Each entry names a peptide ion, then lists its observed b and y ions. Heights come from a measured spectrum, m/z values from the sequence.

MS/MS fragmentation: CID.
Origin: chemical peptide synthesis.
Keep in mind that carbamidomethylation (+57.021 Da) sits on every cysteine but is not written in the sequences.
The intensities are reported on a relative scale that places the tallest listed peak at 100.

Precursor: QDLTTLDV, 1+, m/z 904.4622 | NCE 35
346.197,2% "y3"; 357.177,9% "b3"; 447.245,3% "y4"; 458.225,13% "b4"; 548.293,11% "y5"; 559.272,13% "b5"; 661.377,8% "y6"; 672.356,62% "b6"; 787.383,100% "b7"

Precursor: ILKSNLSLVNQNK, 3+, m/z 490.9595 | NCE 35
147.113,2% "y1"; 227.175,11% "b2"; 252.132,1% "y4(2+)"; 261.156,6% "y2"; 301.666,25% "y5(2+)"; 335.218,6% "b6(2+)"; 355.270,16% "b3"; 358.208,22% "y6(2+)"; 378.734,35% "b7(2+)"; 389.214,8% "y3";
401.725,14% "y7(2+)"; 435.276,42% "b8(2+)"; 442.302,2% "b4"; 458.267,4% "y8(2+)"; 484.811,13% "b9(2+)"; 503.257,80% "y4"; 515.288,4% "y9(2+)"; 541.832,8% "b10(2+)"; 556.345,5% "b5"; 558.804,2% "y10(2+)";
602.326,100% "y5"; 605.861,16% "b11(2+)"; 622.852,22% "y11(2+)"; 662.883,5% "b12(2+)"; 669.429,20% "b6"; 679.394,14% "y12(2+)"; 715.410,40% "y6"; 756.461,26% "b7"; 802.442,14% "y7"; 869.545,21% "b8";
968.614,2% "b9"

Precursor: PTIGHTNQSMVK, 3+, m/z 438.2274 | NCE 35
147.113,8% "y1"; 199.108,11% "b2"; 246.181,5% "y2"; 253.640,5% "b5(2+)"; 304.164,8% "b6(2+)"; 312.192,5% "b3"; 353.681,5% "y6(2+)"; 361.185,8% "b7(2+)"; 369.213,5% "b4"; 377.222,21% "y3";
404.205,26% "y7(2+)"; 425.214,3% "b8(2+)"; 464.254,11% "y4"; 468.730,5% "b9(2+)"; 472.735,13% "y8(2+)"; 501.245,18% "y9(2+)"; 506.272,13% "b5"; 534.251,13% "b10(2+)"; 557.787,71% "y10(2+)"; 583.785,5% "b11(2+)";
592.312,37% "y5"; 607.320,11% "b6"; 608.311,100% "y11(2+)"; 706.355,34% "y6"; 807.403,5% "y7"

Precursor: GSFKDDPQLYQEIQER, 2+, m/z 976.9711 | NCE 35
420.224,1% "b4"; 432.220,4% "y3"; 535.251,7% "b5"; 545.304,7% "y4"; 650.278,45% "b6"; 652.336,3% "y10(2+)"; 674.347,7% "y5"; 802.405,13% "y6"; 831.410,5% "y13(2+)"; 875.389,3% "b8";
904.944,9% "y14(2+)"; 948.460,1% "y15(2+)"; 965.469,15% "y7"; 988.473,5% "b9"; 1078.553,10% "y8"; 1151.537,7% "b10"; 1206.611,3% "y9"; 1279.595,3% "b11"; 1303.664,100% "y10"; 1408.638,3% "b12";
1418.691,16% "y11"; 1521.722,4% "b13"; 1533.718,13% "y12"; 1649.781,1% "b14"; 1778.823,2% "b15"

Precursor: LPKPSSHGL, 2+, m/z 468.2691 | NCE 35
189.123,3% "y2"; 211.144,9% "b2"; 218.650,21% "b4(2+)"; 326.182,3% "y3"; 339.239,15% "b3"; 363.201,56% "y7(2+)"; 374.211,21% "b7(2+)"; 402.722,46% "b8(2+)"; 411.727,100% "y8(2+)"; 413.214,4% "y4";
436.292,10% "b4"; 500.246,1% "y5"; 597.299,56% "y6"; 725.394,16% "y7"; 747.415,3% "b7"; 804.436,6% "b8"; 822.447,9% "y8"

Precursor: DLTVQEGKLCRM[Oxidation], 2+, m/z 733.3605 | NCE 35
322.154,3% "y2"; 330.166,11% "b3"; 429.234,3% "b4"; 482.185,14% "y3"; 519.247,6% "y8(2+)"; 568.781,19% "y9(2+)"; 595.269,22% "y4"; 619.305,36% "y10(2+)"; 650.838,33% "b11(2+)"; 675.847,100% "y11(2+)";
686.336,8% "b6"; 723.364,8% "y5"; 780.385,33% "y6"; 909.428,25% "y7"; 984.536,8% "b9"; 1037.487,31% "y8"; 1136.555,6% "y9"; 1144.567,3% "b10"

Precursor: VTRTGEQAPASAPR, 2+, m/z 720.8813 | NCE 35
272.172,16% "y2"; 343.209,6% "y3"; 357.224,23% "b3"; 422.220,2% "b8(2+)"; 430.241,14% "y4"; 458.272,6% "b4"; 470.746,4% "b9(2+)"; 501.278,2% "y5"; 506.265,1% "b10(2+)"; 515.294,10% "b5";
549.781,4% "b11(2+)"; 585.299,4% "b12(2+)"; 598.331,100% "y6"; 620.823,28% "y12(2+)"; 633.826,2% "b13(2+)"; 644.336,84% "b6"; 669.368,56% "y7"; 671.347,21% "y13(2+)"; 772.395,21% "b7"; 797.426,100% "y8";
843.432,46% "b8"; 926.469,12% "y9"; 940.485,1% "b9"; 983.490,69% "y10"; 1011.522,15% "b10"; 1084.538,70% "y11"; 1098.554,16% "b11"; 1169.591,70% "b12"; 1266.644,11% "b13"

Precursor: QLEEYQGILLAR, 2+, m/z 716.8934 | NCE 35
242.150,4% "b2"; 246.156,17% "y2"; 359.240,33% "y3"; 371.193,4% "b3"; 472.324,100% "y4"; 500.235,4% "b4"; 585.408,12% "y5"; 642.430,79% "y6"; 663.298,8% "b5"; 770.488,50% "y7";
791.357,12% "b6"; 933.552,42% "y8"; 961.463,17% "b8"; 1062.594,25% "y9"; 1074.547,8% "b9"; 1187.631,8% "b10"; 1191.637,33% "y10"; 1258.668,8% "b11"

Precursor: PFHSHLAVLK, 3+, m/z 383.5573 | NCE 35
147.113,12% "y1"; 191.597,1% "b3(2+)"; 235.113,2% "b4(2+)"; 245.128,14% "b2"; 260.197,6% "y2"; 272.197,10% "y5(2+)"; 303.643,37% "b5(2+)"; 340.726,9% "y6(2+)"; 359.265,13% "y3"; 360.185,40% "b6(2+)";
395.703,31% "b7(2+)"; 430.302,37% "y4"; 445.238,60% "b8(2+)"; 452.772,100% "y8(2+)"; 469.219,4% "b4"; 501.780,26% "b9(2+)"; 526.306,59% "y9(2+)"; 543.386,27% "y5"; 606.278,12% "b5"; 680.445,5% "y6";
719.362,1% "b6"; 767.477,6% "y7"; 790.399,2% "b7"; 889.468,7% "b8"

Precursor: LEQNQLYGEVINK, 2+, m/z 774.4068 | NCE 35
243.134,6% "b2"; 261.156,17% "y2"; 371.193,10% "b3"; 374.240,26% "y3"; 468.263,3% "y8(2+)"; 473.308,33% "y4"; 485.235,7% "b4"; 602.351,11% "y5"; 613.294,21% "b5"; 653.344,59% "y11(2+)";
659.372,100% "y6"; 717.865,5% "y12(2+)"; 726.378,27% "b6"; 822.436,98% "y7"; 889.441,31% "b7"; 935.520,51% "y8"; 946.463,4% "b8"; 1063.578,17% "y9"; 1075.505,21% "b9"; 1174.574,29% "b10";
1177.621,27% "y10"; 1287.658,26% "b11"; 1305.680,10% "y11"; 1401.701,8% "b12"

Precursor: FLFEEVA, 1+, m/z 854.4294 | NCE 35
537.271,4% "b4"; 594.277,3% "y5"; 666.313,20% "b5"; 765.382,100% "b6"

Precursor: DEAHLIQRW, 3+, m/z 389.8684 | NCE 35
181.103,4% "y2(2+)"; 205.097,1% "y1"; 245.077,14% "b2"; 340.174,2% "b6(2+)"; 358.216,6% "y5(2+)"; 361.198,2% "y2"; 426.746,3% "y6(2+)"; 453.173,2% "b4"; 462.264,100% "y7(2+)"; 482.254,2% "b8(2+)";
489.257,14% "y3"; 526.785,3% "y8(2+)"; 566.257,2% "b5"; 602.341,2% "y4"; 715.425,1% "y5"

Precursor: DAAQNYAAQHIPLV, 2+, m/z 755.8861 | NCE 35
258.108,2% "b3"; 328.223,37% "y3"; 386.167,3% "b4"; 424.753,1% "y8(2+)"; 441.307,9% "y4"; 500.210,6% "b5"; 535.736,6% "b10(2+)"; 563.306,1% "y10(2+)"; 578.366,21% "y5"; 592.278,8% "b11(2+)";
627.336,18% "y11(2+)"; 640.805,24% "b12(2+)"; 662.854,26% "y12(2+)"; 663.273,21% "b6"; 697.347,82% "b13(2+)"; 698.373,54% "y13(2+)"; 706.425,18% "y6"; 734.310,20% "b7"; 777.462,25% "y7"; 805.348,4% "b8";
848.499,25% "y8"; 933.406,10% "b9"; 1011.562,10% "y9"; 1070.465,10% "b10"; 1125.605,14% "y10"; 1183.549,100% "b11"; 1253.664,3% "y11"

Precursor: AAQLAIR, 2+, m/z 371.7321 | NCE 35
143.081,15% "b2"; 175.119,20% "y1"; 271.140,29% "b3"; 288.203,23% "y2"; 300.695,100% "y5(2+)"; 336.214,9% "y6(2+)"; 359.240,56% "y3"; 384.224,22% "b4"; 455.261,18% "b5"; 472.324,75% "y4";
568.345,11% "b6"; 600.383,40% "y5"; 671.420,1% "y6"